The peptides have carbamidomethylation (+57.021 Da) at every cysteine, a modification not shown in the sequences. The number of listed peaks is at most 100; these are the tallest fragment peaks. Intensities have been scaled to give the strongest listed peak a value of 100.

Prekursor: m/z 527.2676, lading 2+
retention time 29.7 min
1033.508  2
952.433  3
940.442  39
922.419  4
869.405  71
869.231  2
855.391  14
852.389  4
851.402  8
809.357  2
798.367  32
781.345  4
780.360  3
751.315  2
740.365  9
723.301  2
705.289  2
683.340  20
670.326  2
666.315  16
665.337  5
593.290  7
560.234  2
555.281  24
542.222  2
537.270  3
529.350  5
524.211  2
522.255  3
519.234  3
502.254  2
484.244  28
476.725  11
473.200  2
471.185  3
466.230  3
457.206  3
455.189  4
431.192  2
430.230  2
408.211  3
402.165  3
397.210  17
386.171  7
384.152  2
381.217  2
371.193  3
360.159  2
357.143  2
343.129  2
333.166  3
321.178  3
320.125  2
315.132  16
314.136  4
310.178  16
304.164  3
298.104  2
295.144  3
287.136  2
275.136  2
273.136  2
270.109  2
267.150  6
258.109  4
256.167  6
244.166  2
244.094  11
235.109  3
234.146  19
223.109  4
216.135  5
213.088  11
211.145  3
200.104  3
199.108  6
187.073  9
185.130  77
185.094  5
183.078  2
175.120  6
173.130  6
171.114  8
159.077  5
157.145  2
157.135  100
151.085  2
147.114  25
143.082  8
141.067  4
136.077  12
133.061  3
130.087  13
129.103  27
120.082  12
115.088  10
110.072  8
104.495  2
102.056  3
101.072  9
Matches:
1. LAADQASSYK - firm
Chemical formula: C45H72N12O17
Calculated mass: 1052.5138 Da
Mass error: +6.5 ppm
Explained intensity: 71%
Bonds covered: 9 of 9
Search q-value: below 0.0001
Source protein: Fumarate reductase (OSM2, Q5AKX2)
Protein's organism: Candida albicans
Precursor neutral mass: 1052.521 Da
Peak labels: {"immonium Q": 101.072, "internal AA-CO": 115.088, "y1-H2O": 129.103, "y1-NH3": 130.087, "immonium Y": 136.077, "internal AS-H2O": 141.067, "internal AA": 143.082, "y1": 147.114, "a2": 157.135, "internal AS": 159.077, "b2": 185.130, "internal AD": 187.073, "internal QA": 200.104, "internal DQ": 244.094, "b3": 256.167, "internal AAD": 258.109, "internal QAS": 287.136, "y2": 310.178, "internal ADQ": 315.132, "y6-H2O^2": 333.166, "b4": 371.193, "internal AADQ": 386.171, "y3": 397.210, "internal DQAS": 402.165, "y4-H2O": 466.230, "y4": 484.244, "y5-H2O": 537.270, "y5": 555.281, "y6-NH3": 666.315, "y6": 683.340, "y7-H2O": 780.360, "y7-NH3": 781.345, "y7": 798.367, "y8-H2O": 851.402, "y8": 869.405, "y9": 940.442}

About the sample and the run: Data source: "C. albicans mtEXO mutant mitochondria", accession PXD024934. The sample under study is from Candida albicans. Recorded for this sample: material: isolated mitochondria; extract: FASP trypsin digest. Digestion enzyme: trypsin. Instrument: LTQ Orbitrap Elite; fragmentation: HCD.